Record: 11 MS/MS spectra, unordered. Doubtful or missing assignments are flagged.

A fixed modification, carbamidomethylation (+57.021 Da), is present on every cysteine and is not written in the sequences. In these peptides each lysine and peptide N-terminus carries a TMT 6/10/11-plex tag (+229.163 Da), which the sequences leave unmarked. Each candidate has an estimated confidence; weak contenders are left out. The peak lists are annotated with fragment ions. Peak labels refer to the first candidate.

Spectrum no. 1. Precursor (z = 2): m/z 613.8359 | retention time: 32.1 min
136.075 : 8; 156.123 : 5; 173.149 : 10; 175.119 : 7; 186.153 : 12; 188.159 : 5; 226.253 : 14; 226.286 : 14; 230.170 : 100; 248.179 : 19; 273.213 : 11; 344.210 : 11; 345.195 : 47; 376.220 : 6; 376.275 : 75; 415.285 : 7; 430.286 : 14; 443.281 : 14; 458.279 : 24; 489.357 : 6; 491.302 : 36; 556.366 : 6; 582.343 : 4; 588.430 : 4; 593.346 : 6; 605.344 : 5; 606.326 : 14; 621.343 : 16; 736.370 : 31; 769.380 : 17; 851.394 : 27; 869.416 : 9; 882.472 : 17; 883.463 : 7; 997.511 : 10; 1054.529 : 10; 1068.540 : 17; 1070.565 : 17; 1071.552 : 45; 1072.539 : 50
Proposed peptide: no peptide assigned
Observed mass: 1225.657 Da

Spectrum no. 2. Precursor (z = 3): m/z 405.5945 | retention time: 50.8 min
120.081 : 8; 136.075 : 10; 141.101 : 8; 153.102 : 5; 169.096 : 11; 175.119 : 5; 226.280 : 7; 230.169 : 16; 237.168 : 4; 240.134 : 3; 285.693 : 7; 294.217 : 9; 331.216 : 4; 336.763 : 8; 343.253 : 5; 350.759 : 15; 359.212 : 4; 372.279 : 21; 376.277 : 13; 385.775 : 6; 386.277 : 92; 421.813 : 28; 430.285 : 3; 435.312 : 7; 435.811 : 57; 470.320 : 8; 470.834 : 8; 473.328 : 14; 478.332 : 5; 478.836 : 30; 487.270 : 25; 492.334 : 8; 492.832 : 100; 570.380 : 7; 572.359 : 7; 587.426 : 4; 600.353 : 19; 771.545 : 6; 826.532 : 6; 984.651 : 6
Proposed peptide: none found
Observed mass: 1213.762 Da

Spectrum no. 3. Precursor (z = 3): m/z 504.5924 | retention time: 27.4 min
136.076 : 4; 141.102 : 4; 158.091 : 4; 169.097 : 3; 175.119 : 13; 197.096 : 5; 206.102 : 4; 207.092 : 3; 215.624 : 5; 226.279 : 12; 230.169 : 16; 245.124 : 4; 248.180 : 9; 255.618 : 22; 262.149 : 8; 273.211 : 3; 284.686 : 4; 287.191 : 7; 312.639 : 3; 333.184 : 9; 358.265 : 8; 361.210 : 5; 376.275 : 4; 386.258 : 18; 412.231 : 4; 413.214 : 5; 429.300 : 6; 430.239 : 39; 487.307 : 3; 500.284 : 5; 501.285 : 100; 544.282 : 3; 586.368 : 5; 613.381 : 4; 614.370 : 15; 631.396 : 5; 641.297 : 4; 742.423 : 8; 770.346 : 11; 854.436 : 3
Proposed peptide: unknown
Observed mass: 1510.755 Da

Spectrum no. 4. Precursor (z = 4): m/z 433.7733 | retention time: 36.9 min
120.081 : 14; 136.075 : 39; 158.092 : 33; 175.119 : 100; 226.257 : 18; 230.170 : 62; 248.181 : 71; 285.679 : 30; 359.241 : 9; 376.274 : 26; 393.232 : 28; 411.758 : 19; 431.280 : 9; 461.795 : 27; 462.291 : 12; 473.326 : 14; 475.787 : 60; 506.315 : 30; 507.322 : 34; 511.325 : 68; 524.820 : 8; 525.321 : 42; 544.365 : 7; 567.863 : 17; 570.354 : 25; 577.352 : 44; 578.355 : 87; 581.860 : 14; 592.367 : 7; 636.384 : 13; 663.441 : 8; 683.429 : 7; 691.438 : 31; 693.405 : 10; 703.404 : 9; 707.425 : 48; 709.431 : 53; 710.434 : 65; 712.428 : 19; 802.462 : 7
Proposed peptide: unknown
Observed mass: 1731.064 Da

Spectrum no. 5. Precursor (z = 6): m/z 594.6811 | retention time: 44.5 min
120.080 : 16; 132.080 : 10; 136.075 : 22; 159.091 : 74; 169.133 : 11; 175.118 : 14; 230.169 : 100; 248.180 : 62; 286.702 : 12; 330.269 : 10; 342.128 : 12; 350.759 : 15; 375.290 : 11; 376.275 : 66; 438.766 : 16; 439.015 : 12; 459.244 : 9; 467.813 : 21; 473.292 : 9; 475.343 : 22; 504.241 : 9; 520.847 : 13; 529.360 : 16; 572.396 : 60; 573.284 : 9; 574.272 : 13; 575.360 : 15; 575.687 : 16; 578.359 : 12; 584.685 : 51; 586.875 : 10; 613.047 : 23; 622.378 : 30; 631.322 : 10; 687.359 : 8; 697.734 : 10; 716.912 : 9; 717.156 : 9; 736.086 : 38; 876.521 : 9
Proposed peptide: no confident match
Observed mass: 3562.043 Da

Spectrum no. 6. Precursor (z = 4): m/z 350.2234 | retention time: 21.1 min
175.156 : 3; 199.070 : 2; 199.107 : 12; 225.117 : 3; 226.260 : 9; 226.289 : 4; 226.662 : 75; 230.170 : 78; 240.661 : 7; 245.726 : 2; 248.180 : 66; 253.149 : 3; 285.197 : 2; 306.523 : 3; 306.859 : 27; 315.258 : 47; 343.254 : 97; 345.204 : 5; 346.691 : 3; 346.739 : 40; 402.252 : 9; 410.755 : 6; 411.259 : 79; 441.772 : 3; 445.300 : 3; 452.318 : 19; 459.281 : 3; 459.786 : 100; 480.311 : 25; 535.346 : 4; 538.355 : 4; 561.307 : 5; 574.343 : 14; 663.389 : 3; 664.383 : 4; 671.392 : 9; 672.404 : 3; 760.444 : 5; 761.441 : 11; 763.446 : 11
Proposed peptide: unidentified
Observed mass: 1396.864 Da

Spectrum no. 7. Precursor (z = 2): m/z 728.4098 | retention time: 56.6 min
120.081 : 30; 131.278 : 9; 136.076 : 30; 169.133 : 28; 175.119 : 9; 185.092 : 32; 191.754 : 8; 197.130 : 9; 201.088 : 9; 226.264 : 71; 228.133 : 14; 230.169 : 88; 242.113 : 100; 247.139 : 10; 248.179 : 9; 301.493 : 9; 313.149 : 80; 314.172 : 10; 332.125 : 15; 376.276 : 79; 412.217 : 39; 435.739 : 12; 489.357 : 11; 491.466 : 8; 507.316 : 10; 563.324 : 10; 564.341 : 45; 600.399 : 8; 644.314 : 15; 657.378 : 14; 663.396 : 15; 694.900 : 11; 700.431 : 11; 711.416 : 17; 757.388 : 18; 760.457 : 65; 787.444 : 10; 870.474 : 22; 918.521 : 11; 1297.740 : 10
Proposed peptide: unassigned
Observed mass: 1454.805 Da

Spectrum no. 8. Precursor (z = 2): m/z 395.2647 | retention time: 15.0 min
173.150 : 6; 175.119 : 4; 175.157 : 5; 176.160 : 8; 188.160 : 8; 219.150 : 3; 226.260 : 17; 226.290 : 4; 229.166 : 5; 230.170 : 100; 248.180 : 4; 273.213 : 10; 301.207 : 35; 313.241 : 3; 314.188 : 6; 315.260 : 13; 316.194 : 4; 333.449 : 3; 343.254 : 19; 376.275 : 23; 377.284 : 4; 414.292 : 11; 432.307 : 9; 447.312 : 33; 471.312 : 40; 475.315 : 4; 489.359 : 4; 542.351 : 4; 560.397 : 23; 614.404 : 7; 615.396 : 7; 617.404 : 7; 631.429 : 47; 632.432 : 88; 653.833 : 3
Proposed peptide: none found
Observed mass: 788.515 Da

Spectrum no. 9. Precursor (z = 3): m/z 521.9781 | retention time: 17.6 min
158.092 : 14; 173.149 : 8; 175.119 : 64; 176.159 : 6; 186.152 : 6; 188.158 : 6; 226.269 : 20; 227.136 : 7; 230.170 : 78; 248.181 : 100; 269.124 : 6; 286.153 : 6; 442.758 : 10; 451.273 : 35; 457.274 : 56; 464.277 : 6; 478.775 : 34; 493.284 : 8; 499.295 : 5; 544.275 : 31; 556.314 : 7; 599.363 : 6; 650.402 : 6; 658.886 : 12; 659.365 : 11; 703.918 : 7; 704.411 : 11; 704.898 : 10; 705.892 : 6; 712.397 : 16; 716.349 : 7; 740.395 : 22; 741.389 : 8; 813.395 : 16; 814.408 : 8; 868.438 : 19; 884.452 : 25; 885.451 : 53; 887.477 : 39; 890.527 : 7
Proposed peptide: unknown
Observed mass: 1562.912 Da

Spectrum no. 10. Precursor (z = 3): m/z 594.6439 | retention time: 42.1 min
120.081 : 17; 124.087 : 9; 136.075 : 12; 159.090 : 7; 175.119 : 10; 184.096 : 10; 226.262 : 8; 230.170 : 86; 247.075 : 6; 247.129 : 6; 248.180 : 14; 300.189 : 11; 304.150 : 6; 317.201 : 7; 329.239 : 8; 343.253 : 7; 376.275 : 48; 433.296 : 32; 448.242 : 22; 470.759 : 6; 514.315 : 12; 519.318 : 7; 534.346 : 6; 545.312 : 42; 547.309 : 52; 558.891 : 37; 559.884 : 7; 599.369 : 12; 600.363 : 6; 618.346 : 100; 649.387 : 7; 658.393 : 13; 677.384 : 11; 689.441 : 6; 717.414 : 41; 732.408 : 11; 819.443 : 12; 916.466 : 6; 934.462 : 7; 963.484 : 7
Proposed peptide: no reliable match
Observed mass: 1780.910 Da

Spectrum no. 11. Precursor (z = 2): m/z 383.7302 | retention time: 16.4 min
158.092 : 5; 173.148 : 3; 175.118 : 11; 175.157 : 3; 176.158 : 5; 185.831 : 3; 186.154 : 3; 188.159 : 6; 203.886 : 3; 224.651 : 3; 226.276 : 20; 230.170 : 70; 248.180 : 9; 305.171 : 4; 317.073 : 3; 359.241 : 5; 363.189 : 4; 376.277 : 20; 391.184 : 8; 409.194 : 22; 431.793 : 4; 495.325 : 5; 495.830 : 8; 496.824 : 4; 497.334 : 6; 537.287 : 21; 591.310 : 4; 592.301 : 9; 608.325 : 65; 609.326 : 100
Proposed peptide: no peptide assigned
Observed mass: 765.446 Da

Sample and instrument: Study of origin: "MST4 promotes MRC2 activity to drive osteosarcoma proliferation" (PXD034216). The sample originates from Homo sapiens. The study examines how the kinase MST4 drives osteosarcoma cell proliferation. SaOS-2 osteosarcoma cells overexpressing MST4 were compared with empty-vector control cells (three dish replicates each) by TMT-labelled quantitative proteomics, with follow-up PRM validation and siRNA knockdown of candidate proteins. The sample: strain: SaOS-2; material: osteosarcoma cells; tmt mix: MST4 overexpression and empty vector control, three replicates each. Protease: trypsin. The instrument in this experiment was Orbitrap Fusion; ions were fragmented by HCD.